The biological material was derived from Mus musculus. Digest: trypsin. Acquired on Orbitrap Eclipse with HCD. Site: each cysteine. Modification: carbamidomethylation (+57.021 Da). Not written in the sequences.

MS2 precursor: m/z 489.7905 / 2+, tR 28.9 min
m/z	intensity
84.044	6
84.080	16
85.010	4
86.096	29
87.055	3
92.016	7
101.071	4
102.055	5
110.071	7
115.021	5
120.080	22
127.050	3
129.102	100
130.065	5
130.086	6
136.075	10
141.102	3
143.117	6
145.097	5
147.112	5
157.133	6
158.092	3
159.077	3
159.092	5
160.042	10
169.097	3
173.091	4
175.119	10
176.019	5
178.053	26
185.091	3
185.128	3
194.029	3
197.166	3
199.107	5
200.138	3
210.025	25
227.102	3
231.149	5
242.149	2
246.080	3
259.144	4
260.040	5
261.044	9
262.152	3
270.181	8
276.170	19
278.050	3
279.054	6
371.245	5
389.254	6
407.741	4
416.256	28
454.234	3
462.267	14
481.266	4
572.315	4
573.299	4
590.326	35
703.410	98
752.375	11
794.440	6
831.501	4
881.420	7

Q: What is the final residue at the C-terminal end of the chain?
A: R, arginine.

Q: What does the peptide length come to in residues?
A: Length: 8 residues.

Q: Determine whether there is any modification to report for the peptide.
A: The answer is no.

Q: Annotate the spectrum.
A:
y1 +R 175.119
y2 +S 262.152
y4 +SL 462.267
y5 +Q 590.326
y6 +L 703.410
y7 +K 831.501
y7++ 416.256
b2 +FK 276.170
b3 +L 389.254
y1-NH3 158.092
y5-H2O 572.315
y5-NH3 573.299
y7-NH3++ 407.741
b2-NH3 259.144
b3-H2O 371.245
internal-LQ 242.149
immonium Q-NH3 84.044
immonium K-NH3 84.080
immonium L/I 86.096
immonium Q 101.071
immonium F 120.080

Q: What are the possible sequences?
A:
* FKLQSLSR [very strong, 99%]

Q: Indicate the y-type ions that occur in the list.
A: y1, y2, y4, y5, y6 and y7.

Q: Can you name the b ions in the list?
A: b2 and b3.

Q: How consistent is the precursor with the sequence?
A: m/z calculated: 489.7902. Resulting error: +0.6 ppm.